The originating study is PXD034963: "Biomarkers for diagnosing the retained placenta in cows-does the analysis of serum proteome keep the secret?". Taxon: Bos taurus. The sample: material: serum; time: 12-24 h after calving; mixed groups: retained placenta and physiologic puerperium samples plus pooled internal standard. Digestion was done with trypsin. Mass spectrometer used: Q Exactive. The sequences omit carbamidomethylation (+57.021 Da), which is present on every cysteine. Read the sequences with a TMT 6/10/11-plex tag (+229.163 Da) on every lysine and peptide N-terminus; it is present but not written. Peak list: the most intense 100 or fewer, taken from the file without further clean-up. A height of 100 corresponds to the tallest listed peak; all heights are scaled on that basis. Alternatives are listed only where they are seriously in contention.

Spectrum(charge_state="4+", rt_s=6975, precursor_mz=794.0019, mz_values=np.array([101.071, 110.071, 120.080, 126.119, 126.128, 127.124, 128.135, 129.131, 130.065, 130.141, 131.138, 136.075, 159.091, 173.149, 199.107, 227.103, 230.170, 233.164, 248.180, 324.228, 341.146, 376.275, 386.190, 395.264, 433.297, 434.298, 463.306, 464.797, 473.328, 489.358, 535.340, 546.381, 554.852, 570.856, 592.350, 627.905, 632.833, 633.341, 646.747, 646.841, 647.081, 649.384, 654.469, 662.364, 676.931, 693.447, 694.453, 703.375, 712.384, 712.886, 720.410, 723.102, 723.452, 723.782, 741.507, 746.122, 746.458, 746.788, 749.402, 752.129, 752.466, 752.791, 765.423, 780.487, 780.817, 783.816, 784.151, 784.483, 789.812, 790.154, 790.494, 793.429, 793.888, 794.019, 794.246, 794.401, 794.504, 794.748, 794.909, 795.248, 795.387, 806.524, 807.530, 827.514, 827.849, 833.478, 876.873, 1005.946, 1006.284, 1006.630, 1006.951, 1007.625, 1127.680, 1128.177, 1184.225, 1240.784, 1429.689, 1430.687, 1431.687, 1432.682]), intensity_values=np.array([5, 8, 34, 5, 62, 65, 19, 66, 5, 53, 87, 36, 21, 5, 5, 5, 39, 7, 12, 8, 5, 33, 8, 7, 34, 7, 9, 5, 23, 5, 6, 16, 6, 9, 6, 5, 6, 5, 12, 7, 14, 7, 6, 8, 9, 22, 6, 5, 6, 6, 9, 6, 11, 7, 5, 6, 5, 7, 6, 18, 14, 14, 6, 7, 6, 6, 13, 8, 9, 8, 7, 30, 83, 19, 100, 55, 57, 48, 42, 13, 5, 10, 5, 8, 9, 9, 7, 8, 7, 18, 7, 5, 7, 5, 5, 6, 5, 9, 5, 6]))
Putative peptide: VNRPFLIAIVLKDTQSIIFLGK
P(correct): 0.99
Competing matches: nothing close
Monoisotopic mass: 3171.9720 Da; Error: +2.0 ppm; Bonds covered: 11 of 21; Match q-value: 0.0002; Order not fixed by the main ion series: V1-I7, I9-V10, L11-D13, T14-Q15
Annotation: 131.138 reporter ion, 129.131 reporter ion, 127.124 reporter ion, 126.128 reporter ion, 130.141 reporter ion, 230.170 tag ion, 120.080 imm(F), 433.297 y2, 376.275 y1, 693.447 y4, 128.135 reporter ion, 752.129 b16+++, 1006.630 y7, 546.381 y3, 647.081 b13+++ isotope, 752.466 b16+++ isotope, 646.747 b13+++, 806.524 y5, 570.856 b8++, 827.849 b18+++ isotope, 676.931 b10++, 789.812 b17+++, 790.154 b17+++ isotope, 827.514 b18+++, 790.494 b17+++ 2nd isotope, 434.298 y2 isotope, 395.264 y5-NH3++, 1127.680 b16++, 535.340 b7++, 694.453 y4 isotope, 1240.784 b18++, 723.102 b15+++, 1007.625 y7 isotope, 126.119 reporter ion, 101.071 imm(Q), 1184.225 b17++, 807.530 y5 isotope, 1128.177 b16++ isotope